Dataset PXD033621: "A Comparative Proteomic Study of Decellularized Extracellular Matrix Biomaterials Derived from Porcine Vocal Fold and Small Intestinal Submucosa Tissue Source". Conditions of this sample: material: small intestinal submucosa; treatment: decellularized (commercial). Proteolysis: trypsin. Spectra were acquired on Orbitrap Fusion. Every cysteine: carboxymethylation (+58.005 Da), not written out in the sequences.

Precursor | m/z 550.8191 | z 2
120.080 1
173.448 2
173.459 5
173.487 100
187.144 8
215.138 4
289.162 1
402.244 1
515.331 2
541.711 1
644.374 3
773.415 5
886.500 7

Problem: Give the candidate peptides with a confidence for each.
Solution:
* TLLEELLNR, probability 99%

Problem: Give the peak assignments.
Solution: 187.14 is a2+, 886.50 is y7+, 773.42 is y6+, 215.14 is b2+, 644.37 is y5+, 515.33 is y4+, 402.24 is y3+, 289.16 is y2+

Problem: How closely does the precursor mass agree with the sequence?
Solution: The calculated m/z is 550.8191, so the error is -0.1 ppm.

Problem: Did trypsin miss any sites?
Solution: Missed cleavages: none.

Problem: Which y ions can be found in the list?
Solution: y2, y3, y4, y5, y6 and y7.